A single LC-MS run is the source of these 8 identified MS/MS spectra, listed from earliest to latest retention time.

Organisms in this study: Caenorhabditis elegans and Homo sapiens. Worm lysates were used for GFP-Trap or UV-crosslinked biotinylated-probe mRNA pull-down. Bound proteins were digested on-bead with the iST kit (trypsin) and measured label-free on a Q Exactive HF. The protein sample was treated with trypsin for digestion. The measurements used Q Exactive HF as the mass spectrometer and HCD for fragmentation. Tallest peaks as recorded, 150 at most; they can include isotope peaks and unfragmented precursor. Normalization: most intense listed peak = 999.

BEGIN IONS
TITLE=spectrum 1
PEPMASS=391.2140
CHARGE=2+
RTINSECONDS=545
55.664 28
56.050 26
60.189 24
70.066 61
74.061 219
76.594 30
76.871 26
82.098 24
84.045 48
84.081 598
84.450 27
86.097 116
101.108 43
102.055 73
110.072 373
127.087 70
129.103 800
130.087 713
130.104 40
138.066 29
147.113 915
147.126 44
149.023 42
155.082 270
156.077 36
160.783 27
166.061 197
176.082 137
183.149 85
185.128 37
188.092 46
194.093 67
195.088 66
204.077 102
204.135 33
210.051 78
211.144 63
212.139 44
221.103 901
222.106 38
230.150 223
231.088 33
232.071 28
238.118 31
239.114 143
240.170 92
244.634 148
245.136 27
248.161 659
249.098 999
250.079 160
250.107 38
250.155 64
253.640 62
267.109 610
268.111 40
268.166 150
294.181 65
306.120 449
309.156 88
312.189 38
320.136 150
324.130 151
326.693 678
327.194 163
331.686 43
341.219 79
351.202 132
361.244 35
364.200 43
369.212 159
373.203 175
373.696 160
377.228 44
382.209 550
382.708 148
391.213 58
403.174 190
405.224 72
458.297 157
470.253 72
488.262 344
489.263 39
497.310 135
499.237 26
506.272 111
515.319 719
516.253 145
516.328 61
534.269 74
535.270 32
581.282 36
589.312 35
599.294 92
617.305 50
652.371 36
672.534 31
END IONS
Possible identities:
#1 EHGPLTK | 99%
Mass error: +0.6 ppm
Assignments: imm(P) (70.066), imm(T) (74.061), imm(E-H2O) (84.045), imm(K-NH3) (84.081), imm(L/I) (86.097), imm(K) (101.108), a_1 (102.055), imm(H) (110.072), int GP-CO (127.087), y_1-H2O (129.103), y_1-NH3 (130.087), y_1-H2O 13C (130.104), y_1 (147.113), int GP (155.082), int PL-CO (183.149), int HG (195.088), int PL (211.144), y_2-H2O (230.150), a_2 (239.114), y_2 (248.161), b_2-H2O (249.098), b_2 (267.109), b_2 13C (268.111), int GPL (268.166), int PLT-H2O (294.181), b_3-H2O (306.120), b_6-H2O++ (309.156), int PLT (312.189), b_3 (324.130), y_6++ (326.693), y_6++ 13C (327.194), y_3 (361.244), int GPLT (369.212), parent-H2O++ (382.209), parent-H2O++ 13C (382.708), parent++ (391.213), b_4-H2O (403.174), int HGPL (405.224), y_4 (458.297), y_5-H2O (497.310), a_5 (506.272), y_5 (515.319), b_5-H2O (516.253), y_5 13C (516.328), b_5 (534.269), b_5 13C (535.270), b_6-H2O (617.305)

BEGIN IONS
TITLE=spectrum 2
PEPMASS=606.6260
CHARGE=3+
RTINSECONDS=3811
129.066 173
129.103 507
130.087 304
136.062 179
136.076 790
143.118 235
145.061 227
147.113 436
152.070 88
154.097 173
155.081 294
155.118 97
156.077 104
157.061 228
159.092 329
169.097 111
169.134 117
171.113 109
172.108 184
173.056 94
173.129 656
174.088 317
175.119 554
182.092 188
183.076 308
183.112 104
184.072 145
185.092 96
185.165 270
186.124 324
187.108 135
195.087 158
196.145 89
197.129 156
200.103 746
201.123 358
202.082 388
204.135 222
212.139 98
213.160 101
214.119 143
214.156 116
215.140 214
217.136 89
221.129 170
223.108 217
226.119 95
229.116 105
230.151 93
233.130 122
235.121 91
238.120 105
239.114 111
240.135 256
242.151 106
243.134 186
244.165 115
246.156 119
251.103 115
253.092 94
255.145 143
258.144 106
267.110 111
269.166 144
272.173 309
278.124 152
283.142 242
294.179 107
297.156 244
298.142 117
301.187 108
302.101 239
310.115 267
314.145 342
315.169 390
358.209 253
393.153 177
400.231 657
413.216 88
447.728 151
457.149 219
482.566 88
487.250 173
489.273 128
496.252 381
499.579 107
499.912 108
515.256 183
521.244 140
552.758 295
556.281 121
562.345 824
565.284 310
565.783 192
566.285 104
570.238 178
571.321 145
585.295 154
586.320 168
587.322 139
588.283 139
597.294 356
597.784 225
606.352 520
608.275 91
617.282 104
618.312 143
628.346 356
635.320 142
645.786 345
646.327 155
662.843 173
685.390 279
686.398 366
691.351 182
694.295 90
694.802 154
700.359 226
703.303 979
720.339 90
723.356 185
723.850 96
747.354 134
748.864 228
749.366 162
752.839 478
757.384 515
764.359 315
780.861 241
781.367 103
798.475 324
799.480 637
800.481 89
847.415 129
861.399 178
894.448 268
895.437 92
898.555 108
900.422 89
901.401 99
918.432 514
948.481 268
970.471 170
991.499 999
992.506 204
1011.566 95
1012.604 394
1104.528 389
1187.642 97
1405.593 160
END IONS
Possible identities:
#1 GSIDGHM(+15.99)LPHEIDQPR | 99%
Mass error: +1.9 ppm
Assignments: b_2 (145.061), y_1 (175.119), a_3 (230.151), b_3-H2O (240.135), y_2-NH3 (255.145), b_3 (258.144), y_2 (272.173), y_3 (400.231), y_7++ (447.728), y_8-H2O++ (487.250), y_8++ (496.252), y_4 (515.256), parent-CH4SO+++ (585.295), y_5 (628.346), y_12-CH4SO++ (691.351), y_12++ (723.356), y_13-CH4SO++ (748.864), y_13-CH4SO++ 13C (749.366), y_6 (757.384), y_13++ (780.861), y_13++ 13C (781.367), y_7 (894.448), y_8 (991.499), y_8 13C (992.506)

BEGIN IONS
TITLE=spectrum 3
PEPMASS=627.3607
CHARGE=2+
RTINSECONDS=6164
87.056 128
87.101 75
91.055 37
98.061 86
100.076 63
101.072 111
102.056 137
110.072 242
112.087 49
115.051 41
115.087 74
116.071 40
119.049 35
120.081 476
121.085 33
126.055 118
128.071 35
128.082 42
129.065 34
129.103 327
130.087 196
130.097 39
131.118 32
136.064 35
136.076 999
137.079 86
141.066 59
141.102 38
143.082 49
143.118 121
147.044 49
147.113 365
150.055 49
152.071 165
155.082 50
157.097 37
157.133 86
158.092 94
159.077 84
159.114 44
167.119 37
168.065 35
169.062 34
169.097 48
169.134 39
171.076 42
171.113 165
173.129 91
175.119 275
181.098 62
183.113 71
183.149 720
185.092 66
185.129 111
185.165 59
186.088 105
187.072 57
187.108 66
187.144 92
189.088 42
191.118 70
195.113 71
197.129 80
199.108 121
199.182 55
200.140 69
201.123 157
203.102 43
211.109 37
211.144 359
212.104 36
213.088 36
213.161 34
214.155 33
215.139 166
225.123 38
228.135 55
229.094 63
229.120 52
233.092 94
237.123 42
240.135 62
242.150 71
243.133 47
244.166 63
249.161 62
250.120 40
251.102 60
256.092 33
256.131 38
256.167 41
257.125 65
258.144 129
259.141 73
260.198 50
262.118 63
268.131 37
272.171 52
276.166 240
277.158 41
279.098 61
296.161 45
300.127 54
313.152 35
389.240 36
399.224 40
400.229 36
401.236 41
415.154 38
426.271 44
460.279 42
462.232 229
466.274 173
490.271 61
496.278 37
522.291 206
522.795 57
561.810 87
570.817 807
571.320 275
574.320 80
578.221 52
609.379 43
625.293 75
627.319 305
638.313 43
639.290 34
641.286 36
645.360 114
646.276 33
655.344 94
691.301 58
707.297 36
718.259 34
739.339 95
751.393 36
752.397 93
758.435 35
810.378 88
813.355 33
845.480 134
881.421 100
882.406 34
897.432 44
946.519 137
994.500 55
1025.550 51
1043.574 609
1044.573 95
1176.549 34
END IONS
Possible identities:
#1 LPPTSLANALEK | 99%
Mass error: +3.3 ppm
Assignments: imm(N) (87.056), imm(E) (102.056), y_1-H2O (129.103), y_1-NH3 (130.087), y_1 (147.113), a_2 (183.149), b_2 (211.144), int ANA (257.125), y_2-H2O (258.144), int PPT (296.161), y_3 (389.240), int PTSL (399.224), y_4 (460.279), b_5 (496.278), y_10++ (522.291), y_10++ 13C (522.795), y_11-H2O++ (561.810), y_11++ (570.817), y_11++ 13C (571.320), y_5 (574.320), y_6 (645.360), y_7 (758.435), y_8 (845.480), y_9 (946.519), y_10 (1043.574), y_10 13C (1044.573)

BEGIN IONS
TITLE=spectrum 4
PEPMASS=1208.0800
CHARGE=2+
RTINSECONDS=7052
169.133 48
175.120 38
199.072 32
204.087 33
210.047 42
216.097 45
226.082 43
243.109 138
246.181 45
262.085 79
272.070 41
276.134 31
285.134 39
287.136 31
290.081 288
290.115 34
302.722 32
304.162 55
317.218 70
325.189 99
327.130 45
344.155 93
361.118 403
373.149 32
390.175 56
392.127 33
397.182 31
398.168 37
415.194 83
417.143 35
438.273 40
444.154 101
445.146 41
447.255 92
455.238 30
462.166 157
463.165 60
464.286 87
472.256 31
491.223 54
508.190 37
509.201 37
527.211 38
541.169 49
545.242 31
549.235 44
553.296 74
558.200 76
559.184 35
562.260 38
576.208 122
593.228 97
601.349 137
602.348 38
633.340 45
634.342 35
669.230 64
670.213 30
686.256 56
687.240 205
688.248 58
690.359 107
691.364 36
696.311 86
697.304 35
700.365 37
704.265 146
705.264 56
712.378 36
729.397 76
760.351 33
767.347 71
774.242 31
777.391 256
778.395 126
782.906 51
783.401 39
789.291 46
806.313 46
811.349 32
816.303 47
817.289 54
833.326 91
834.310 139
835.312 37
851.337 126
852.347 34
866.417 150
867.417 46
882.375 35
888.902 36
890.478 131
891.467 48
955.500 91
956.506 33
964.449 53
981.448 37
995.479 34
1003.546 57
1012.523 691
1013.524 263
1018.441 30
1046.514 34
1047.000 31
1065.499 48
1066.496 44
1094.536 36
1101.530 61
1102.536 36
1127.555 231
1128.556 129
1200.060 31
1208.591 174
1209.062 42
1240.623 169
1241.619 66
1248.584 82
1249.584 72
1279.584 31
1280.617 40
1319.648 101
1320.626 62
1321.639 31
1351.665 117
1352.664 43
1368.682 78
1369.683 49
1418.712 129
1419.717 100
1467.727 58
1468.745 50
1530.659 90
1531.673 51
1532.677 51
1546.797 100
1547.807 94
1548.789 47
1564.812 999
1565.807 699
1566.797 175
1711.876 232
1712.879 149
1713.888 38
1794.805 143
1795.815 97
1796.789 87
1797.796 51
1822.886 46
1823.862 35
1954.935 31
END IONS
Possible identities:
#1 C(+57.02)EATNQFPVQIDGPEQHFAVK | 99%
Mass error: +5.4 ppm
Assignments: int TN (216.097), int NQ (243.109), y_2 (246.181), a_2 (262.085), b_2-H2O (272.070), int QF (276.134), int HF (285.134), int ATN (287.136), b_2 (290.081), y_3 (317.218), int PVQ (325.189), int TNQ (344.155), b_3 (361.118), int NQF (390.175), int ATNQ (415.194), int PVQI (438.273), b_4-H2O (444.154), y_4-NH3 (447.255), int HFAV (455.238), b_4 (462.166), b_4 13C (463.165), y_4 (464.286), int QFPV (472.256), int TNQF (491.223), int PVQID (553.296), b_5-H2O (558.200), b_5-NH3 (559.184), b_5 (576.208), y_5 (601.349), y_5 13C (602.348), b_6-H2O (686.256), b_6-NH3 (687.240), b_6-NH3 13C (688.248), b_6 (704.265), b_6 13C (705.264), y_6-NH3 (712.378), y_6 (729.397), y_14++ (782.906), y_14++ 13C (783.401), b_7-H2O (833.326), b_7-NH3 (834.310), b_7-NH3 13C (835.312), b_7 (851.337), b_7 13C (852.347), y_8 (955.500), y_8 13C (956.506), y_9 (1012.523), y_9 13C (1013.524), y_10 (1127.555), y_10 13C (1128.556), y_11 (1240.623), y_11 13C (1241.619), y_12-NH3 (1351.665), y_12-NH3 13C (1352.664), y_12 (1368.682), y_12 13C (1369.683), y_14-H2O (1546.797), y_14-H2O 13C (1547.807), y_14 (1564.812), y_14 13C (1565.807), y_15 (1711.876), y_15 13C (1712.879), y_15 13C2 (1713.888), b_16-H2O (1796.789), b_16-H2O 13C (1797.796)

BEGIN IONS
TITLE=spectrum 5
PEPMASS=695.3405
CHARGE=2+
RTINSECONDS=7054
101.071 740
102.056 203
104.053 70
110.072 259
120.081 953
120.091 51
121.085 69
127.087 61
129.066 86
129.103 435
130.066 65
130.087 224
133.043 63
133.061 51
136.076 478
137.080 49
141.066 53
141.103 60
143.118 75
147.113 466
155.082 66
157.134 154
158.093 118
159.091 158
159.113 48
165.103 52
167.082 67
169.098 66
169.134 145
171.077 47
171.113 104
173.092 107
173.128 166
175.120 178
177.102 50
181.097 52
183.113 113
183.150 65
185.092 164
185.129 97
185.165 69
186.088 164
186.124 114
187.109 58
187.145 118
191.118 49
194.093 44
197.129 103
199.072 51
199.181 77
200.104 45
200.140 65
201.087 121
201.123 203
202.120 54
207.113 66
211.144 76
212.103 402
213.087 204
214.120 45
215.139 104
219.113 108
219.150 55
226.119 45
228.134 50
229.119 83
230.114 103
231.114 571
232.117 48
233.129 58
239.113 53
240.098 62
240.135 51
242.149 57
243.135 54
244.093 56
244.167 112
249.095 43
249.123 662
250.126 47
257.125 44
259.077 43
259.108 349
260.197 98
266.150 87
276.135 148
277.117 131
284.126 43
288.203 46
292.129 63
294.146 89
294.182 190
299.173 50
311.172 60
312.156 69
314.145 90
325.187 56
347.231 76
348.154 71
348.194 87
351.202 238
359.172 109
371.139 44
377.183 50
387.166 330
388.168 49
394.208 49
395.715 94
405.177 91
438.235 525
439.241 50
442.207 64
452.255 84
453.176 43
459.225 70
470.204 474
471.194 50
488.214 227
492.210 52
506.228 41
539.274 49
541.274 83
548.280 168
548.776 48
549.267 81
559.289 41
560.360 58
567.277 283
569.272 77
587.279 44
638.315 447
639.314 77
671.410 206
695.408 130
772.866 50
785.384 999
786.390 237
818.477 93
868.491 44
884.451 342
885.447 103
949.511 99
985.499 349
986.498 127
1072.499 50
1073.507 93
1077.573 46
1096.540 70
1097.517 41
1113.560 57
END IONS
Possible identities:
#1 EFQTVFAESGFK | 99%
Mass error: +3.8 ppm
Assignments: imm(Q) (101.071), a_1 (102.056), imm(F) (120.081), imm(F) 13C (121.085), y_1-H2O (129.103), y_1-NH3 (130.087), y_1 (147.113), int AE-CO (173.092), int TV-CO (173.128), int TV-H2O (183.113), int FA-CO (191.118), int AE (201.087), int TV (201.123), int QT-CO (202.120), int QT-H2O (212.103), int FA (219.113), int QT (230.114), a_2 (249.123), a_2 13C (250.126), b_2-H2O (259.108), int FQ (276.135), b_2 (277.117), int SGF (292.129), y_2 (294.182), int FAE (348.154), int TVF (348.194), y_3 (351.202), a_3 (377.183), b_3-H2O (387.166), b_3-H2O 13C (388.168), b_3 (405.177), y_4 (438.235), y_4 13C (439.241), b_4-H2O (488.214), b_4 (506.228), y_10-H2O++ (548.280), y_10-H2O++ 13C (548.776), y_5-H2O (549.267), y_5 (567.277), b_5-H2O (587.279), y_6 (638.315), y_6 13C (639.314), y_7 (785.384), y_7 13C (786.390), y_8 (884.451), y_8 13C (885.447), y_9 (985.499), y_9 13C (986.498), y_10-NH3 (1096.540), y_10 (1113.560)

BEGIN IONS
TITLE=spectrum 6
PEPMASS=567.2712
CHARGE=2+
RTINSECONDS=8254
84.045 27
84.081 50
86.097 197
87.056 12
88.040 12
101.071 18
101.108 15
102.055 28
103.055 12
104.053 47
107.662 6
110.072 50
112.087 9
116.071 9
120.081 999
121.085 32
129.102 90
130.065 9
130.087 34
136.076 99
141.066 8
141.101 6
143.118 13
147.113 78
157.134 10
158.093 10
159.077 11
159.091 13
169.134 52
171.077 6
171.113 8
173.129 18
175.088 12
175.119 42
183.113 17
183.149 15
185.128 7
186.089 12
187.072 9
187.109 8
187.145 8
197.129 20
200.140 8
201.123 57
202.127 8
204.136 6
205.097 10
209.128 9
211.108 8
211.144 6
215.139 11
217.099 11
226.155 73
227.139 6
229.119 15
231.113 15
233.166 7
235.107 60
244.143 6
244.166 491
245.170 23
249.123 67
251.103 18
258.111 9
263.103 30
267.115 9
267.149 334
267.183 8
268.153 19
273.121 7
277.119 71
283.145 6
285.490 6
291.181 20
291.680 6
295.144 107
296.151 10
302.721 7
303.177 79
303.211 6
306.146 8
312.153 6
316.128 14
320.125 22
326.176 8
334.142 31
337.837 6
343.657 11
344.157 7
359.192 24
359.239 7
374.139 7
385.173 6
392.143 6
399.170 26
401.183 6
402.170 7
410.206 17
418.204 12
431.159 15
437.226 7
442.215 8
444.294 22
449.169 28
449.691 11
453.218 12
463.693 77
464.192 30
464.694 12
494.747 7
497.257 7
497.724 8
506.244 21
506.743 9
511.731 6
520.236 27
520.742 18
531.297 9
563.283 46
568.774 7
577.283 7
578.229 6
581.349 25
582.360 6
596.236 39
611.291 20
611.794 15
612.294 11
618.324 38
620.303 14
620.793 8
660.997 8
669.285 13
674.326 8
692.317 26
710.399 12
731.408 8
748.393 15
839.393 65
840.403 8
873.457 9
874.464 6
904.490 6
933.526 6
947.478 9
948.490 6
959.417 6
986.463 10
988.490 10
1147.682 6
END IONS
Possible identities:
#1 FFFEGFDPK | 99%
Mass error: +4.3 ppm
Assignments: imm(E-H2O) (84.045), imm(K-NH3) (84.081), imm(D) (88.040), imm(K) (101.108), imm(E) (102.055), imm(F) (120.081), imm(F) 13C (121.085), y_1-H2O (129.102), y_1-NH3 (130.087), y_1 (147.113), int EG-CO (159.077), int EG (187.072), int GF (205.097), y_2-H2O (226.155), y_2-NH3 (227.139), y_2 (244.166), y_2 13C (245.170), int FE-CO (249.123), a_2 (267.149), a_2 13C (268.153), int FE (277.119), b_2 (295.144), b_2 13C (296.151), int FEG-H2O (316.128), int FEG (334.142), y_3 (359.192), b_3 (442.215), int EGFD (449.169), y_5 (563.283), y_7 (839.393), y_7 13C (840.403), y_8 (986.463)
Probable co-eluting peptide: DFGTNAFTDISLDQR [z=3] - y_1 (175.119), b_2 (263.103), y_2 (303.177), b_3 (320.125), y_3 (418.204), y_5 (618.324), y_6 (731.408), y_8 (947.478)

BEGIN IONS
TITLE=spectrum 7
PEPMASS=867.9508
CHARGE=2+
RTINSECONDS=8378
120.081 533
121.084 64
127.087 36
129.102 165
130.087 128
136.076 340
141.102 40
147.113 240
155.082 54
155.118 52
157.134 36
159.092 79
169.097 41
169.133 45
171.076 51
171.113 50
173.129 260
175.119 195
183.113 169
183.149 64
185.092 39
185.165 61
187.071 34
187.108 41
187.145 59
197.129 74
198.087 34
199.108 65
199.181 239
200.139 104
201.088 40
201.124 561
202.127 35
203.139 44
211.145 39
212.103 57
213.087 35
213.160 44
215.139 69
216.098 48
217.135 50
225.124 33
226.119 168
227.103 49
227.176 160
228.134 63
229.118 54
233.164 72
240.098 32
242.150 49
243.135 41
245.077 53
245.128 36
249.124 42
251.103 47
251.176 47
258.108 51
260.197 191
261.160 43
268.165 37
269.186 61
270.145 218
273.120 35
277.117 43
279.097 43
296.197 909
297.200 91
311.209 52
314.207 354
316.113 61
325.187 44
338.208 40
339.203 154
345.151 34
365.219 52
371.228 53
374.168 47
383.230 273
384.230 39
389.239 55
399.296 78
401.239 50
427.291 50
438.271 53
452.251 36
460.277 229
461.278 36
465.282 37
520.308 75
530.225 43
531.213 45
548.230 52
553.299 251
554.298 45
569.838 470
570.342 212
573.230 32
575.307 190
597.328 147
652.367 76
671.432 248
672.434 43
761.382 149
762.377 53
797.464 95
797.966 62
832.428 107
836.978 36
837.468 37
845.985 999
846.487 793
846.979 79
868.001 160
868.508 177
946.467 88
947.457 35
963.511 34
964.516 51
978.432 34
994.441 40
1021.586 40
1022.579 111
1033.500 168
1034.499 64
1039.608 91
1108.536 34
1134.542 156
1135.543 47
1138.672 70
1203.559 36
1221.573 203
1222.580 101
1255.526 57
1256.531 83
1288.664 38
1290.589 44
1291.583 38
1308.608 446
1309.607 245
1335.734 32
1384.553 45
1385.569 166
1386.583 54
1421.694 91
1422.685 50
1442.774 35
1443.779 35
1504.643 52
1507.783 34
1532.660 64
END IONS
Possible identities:
#1 LSLLSSTSNAWDAEIK | 99%
Mass error: +2.0 ppm
Assignments: y_1-H2O (129.102), y_1-NH3 (130.087), y_1 (147.113), imm(W) (159.092), a_2 (173.129), b_2-H2O (183.113), b_2 (201.124), b_2 13C (202.127), y_2 (260.197), int SNA (273.120), b_3-H2O (296.197), b_3-H2O 13C (297.200), b_3 (314.207), int DAE (316.113), y_3-H2O (371.228), int TSNA (374.168), y_3 (389.239), a_4 (399.296), int SLLS (401.239), b_4 (427.291), y_4 (460.277), y_4 13C (461.278), y_5 (575.307), y_6 (761.382), y_7 (832.428), y_8 (946.467), y_9 (1033.500), y_9 13C (1034.499), y_10 (1134.542), y_10 13C (1135.543), y_11-H2O (1203.559), y_11 (1221.573), y_11 13C (1222.580), y_12-H2O (1290.589), y_12-H2O 13C (1291.583), y_12 (1308.608), y_12 13C (1309.607), y_13 (1421.694)

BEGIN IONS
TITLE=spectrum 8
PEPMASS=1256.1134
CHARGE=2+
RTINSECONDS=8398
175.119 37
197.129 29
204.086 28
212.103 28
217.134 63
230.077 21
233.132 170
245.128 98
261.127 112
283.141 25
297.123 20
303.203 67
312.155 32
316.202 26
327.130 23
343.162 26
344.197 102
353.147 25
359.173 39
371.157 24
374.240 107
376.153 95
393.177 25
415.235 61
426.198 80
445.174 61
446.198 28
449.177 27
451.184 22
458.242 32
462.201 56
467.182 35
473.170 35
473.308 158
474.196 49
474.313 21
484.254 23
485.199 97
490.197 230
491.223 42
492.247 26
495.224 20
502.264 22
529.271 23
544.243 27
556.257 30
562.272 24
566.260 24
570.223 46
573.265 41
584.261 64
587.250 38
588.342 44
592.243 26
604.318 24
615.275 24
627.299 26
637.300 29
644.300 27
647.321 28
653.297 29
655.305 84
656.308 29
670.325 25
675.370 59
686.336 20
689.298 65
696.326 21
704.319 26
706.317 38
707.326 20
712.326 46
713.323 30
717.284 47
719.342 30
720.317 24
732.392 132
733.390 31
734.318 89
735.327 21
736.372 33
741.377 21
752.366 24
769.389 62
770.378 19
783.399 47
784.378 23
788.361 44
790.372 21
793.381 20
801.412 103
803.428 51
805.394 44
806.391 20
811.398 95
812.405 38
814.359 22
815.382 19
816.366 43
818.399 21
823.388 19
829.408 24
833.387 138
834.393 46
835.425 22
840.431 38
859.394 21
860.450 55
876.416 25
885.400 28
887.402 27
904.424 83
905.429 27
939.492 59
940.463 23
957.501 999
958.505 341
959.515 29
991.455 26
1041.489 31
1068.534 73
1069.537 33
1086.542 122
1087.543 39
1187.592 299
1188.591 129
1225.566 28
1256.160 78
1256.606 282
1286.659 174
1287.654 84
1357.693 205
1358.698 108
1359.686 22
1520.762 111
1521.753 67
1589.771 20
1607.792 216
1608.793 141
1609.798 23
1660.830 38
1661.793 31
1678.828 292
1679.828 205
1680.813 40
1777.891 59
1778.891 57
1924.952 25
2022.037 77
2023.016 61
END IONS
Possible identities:
#1 M(+15.99)IDNPFVASYAVTEPGAGSDVAGVK | 99%
Mass error: +4.9 ppm
Assignments: b_2-CH4SO (197.129), int NP (212.103), int PF-CO (217.134), int DN (230.077), a_2 (233.132), int PF (245.128), b_2 (261.127), int PGAG (283.141), y_3 (303.203), b_3-CH4SO (312.155), int DNP (327.130), int IDN (343.162), int PFV (344.197), int NPF (359.173), y_4 (374.240), b_3 (376.153), int ASYA (393.177), int PFVA (415.235), b_4-CH4SO (426.198), int NPFV (458.242), a_4 (462.201), b_4-NH3 (473.170), y_5 (473.308), int DNPF (474.196), y_5 13C (474.313), int PGAGSD (485.199), b_4 (490.197), int PFVAS (502.264), b_5-NH3 (570.223), b_5 (587.250), y_7 (675.370), y_8 (732.392), y_8 13C (733.390), b_6 (734.318), b_6 13C (735.327), y_16-NH3++ (752.366), b_7-CH4SO (769.389), y_9 (803.428), a_7 (805.394), a_7 13C (806.391), b_7-H2O (815.382), b_7-NH3 (816.366), b_7 (833.387), b_7 13C (834.393), b_8-CH4SO (840.431), y_10 (860.450), b_8-NH3 (887.402), b_8 (904.424), b_8 13C (905.429), y_11-H2O (939.492), y_11 (957.501), y_11 13C (958.505), y_11 13C2 (959.515), b_9 (991.455), y_22++ (1068.534), y_12 (1086.542), y_12 13C (1087.543), y_13 (1187.592), y_13 13C (1188.591), b_11 (1225.566), y_14 (1286.659), y_14 13C (1287.654), y_15 (1357.693), y_15 13C (1358.698), y_16 (1520.762), y_17-H2O (1589.771), y_17 (1607.792), y_17 13C (1608.793), y_17 13C2 (1609.798), y_18-H2O (1660.830), y_18-NH3 (1661.793), y_18 (1678.828), y_18 13C (1679.828), y_19 (1777.891), y_19 13C (1778.891), y_20 (1924.952)